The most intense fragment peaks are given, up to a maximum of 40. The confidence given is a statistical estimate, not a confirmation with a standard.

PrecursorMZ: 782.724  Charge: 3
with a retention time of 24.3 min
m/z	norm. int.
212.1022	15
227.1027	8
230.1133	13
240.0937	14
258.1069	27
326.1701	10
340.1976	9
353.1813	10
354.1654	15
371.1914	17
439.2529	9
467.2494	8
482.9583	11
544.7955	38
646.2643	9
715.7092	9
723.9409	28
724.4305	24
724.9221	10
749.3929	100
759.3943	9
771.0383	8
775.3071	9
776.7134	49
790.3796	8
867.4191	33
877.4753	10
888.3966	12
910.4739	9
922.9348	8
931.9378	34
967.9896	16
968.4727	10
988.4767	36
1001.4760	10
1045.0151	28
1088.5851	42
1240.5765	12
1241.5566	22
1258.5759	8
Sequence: QEILESEEKGDPNKPSGFRSV
P(correct): 90%
Alternative assignments: n/a
Theoretical neutral mass: 2345.1499 Da
Backbone bonds with an ion: 8 of 20
Source protein: PDZ and LIM domain protein 1 (PDLIM1, O00151)
Species: Homo sapiens
Measured neutral mass: 2345.150 Da
Order not fixed by the main ion series: Q1-E2, S6-E7, E8-D11, P12-N13, P15-V21
Peak annotations: 749.39 [y7], 776.71 [precursor-H2O 3+], 1088.59 [y10], 544.80 [y10 2+], 988.48 [y18 2+], 931.94 [y17 2+], 867.42 [y16 2+], 1045.02 [y19 2+], 258.11 [b2], 1241.56 [b11-NH3], 371.19 [b3], 354.17 [b3-NH3], 212.10 [internal-PN], 240.09 [b2-H2O], 230.11 [a2], 1240.58 [b11-H2O], 353.18 [b3-H2O], 877.48 [y8], 340.20 [internal-PNK], 439.25 [y8 2+], 759.39 [y14 2+], 790.38 [b14-H2O 2+], 1258.58 [b11], 922.93 [y17-H2O 2+], 467.25 [b4-NH3]

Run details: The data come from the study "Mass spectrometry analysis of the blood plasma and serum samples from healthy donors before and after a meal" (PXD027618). The origin of the sample is Homo sapiens. The sample: material: blood serum; clinical group: healthy; extract: endogenous peptides (below 10 kDa ultrafiltrate, C18 desalted). Note that the peptides were measured with no protease digestion. Recorded on Q Exactive HF.